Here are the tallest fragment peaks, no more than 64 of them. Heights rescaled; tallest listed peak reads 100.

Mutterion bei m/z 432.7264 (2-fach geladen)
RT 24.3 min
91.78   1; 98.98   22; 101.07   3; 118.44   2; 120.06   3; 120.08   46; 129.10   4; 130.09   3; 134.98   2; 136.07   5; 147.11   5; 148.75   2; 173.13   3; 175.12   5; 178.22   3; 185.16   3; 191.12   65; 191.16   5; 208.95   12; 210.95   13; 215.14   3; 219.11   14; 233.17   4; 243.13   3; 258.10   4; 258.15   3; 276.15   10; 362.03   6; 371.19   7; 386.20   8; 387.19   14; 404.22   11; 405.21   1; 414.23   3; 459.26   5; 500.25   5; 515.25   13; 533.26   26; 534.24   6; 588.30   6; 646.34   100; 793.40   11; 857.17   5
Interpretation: AFLEQEK
Confidence: fairly confident, 95%
Competing matches: AFIEQEK (doubtful, 5%)
I/L variants: identical fragment masses.
Modifications: none
Elemental formula: C39H61N9O13
Calculated mass: 863.4389 Da
Mass error: -0.7 ppm
Cleavages seen: 6 of 6
Observed mass: 863.438 Da
Stretches of unproven order: none
Peak annotations, taking the likeliest candidate:
immonium Q: 101.07
immonium F: 120.08
y1-H2O: 129.10
y1-NH3: 130.09
y1: 147.11
a2: 191.12
int LE-CO: 215.14
b2: 219.11
int LE: 243.13
y2: 276.15
int LEQ: 371.19
y3-H2O: 386.20
y3-NH3: 387.19
y3: 404.22
y4-H2O: 515.25
y4: 533.26
y5: 646.34
y6: 793.40

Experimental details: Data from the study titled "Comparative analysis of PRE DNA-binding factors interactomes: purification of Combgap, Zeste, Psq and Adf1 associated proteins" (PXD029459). The sample was sourced from Drosophila melanogaster. Affinity purification coupled to mass spectrometry was used to identify proteins associated with four Polycomb Response Element DNA-binding factors (Combgap, Psq, Zeste and Adf1) in Drosophila. Nuclear extracts from S2 cells were immunoprecipitated with polyclonal antibodies against each factor or with non-immune rabbit IgG as a control, each in triplicate. Sample details: strain: S2 cells; material: nuclear extract; extract: immunoprecipitation eluate. The protein sample was treated with trypsin for digestion. What were the spectra measured on? Orbitrap Fusion Lumos.